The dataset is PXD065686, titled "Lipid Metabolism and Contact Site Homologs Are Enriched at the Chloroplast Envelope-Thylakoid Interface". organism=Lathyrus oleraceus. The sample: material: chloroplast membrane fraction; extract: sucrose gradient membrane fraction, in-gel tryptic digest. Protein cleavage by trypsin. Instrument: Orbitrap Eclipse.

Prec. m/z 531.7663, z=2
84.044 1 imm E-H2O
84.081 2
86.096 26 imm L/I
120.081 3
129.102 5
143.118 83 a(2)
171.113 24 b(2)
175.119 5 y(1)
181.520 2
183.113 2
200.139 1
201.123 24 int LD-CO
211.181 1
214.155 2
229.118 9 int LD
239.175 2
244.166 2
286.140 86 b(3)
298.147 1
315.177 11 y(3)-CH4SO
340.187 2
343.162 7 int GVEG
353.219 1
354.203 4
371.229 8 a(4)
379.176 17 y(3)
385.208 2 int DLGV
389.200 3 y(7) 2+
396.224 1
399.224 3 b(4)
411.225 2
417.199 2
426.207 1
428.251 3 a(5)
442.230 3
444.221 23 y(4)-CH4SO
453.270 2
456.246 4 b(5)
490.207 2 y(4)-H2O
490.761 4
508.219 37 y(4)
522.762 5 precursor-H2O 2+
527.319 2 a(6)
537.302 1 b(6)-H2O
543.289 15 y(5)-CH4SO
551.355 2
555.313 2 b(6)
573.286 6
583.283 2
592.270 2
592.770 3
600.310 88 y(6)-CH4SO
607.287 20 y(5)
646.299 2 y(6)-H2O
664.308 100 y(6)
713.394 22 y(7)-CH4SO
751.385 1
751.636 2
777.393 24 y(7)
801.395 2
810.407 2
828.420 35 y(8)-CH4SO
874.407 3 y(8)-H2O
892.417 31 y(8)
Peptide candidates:
#1 GLDLGVEGM(ox)R (prob. 99%)
Modified residues: oxidation on M9
Elemental formula: C43H75N13O16S
Theoretical neutral mass: 1061.5175 Da
Share of listed intensity explained: 92%
From protein: peptidylprolyl isomerase (KIW84_062100, A0A9D4W605)
Location: 170-179